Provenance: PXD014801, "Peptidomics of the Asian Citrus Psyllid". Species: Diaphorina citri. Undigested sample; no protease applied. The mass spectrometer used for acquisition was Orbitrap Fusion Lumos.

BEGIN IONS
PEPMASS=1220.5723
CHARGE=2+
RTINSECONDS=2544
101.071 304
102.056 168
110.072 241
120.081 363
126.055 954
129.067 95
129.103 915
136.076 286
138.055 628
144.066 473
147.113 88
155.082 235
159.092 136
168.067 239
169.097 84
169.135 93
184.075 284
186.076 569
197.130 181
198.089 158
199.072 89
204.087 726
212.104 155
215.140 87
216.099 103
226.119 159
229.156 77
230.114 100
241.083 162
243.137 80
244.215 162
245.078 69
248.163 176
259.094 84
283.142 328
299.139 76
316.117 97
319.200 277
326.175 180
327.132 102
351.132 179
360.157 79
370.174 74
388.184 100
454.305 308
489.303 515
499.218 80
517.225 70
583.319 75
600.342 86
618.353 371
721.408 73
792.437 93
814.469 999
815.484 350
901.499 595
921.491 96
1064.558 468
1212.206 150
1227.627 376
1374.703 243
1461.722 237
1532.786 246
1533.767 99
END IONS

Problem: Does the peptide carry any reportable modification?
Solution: None to report.

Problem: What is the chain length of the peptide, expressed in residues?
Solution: The peptide is 22 residues long.

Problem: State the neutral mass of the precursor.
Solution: Mass (neutral) 2439.130 Da, computed as (m/z − 1.00728) × 2.

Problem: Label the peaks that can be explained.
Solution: 147.113: y1+, 248.163: y2+, 319.200: y3+, 489.303: y5+, 618.353: y6+, 814.469: y8+, 901.499: y9+, 1064.558: y10+, 1227.627: y11+, 1374.703: y12+, 1461.722: y13+, 1532.786: y14+, 388.184: b4+, 517.225: b5+, 129.103: y1-H2O+, 600.342: y6-H2O+, 155.082: b2-H2O+, 283.142: b3-H2O+, 370.174: b4-H2O+, 499.218: b5-H2O+, 316.117: internal DEA, 326.175: internal PVE, 101.071: immonium Q, 102.056: immonium E, 120.081: immonium F, 136.076: immonium Y

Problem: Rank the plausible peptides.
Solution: {"ATQSEFDEASFYYSPVEGLATK": "secure, 99%"}

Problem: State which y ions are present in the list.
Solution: y1, y2, y3, y5, y6, y8, y9, y10, y11, y12, y13 and y14.

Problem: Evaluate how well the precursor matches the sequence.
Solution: The m/z calculates to 1220.5632, so the error is +7.5 ppm.

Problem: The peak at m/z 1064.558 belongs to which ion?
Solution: For m/z 1064.558, the assignment is y10+: the last 10 residues (YSPVEGLATK), charge 1+.

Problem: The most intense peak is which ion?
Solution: m/z 814.469 = y8+; the last 8 residues (PVEGLATK), charge 1+.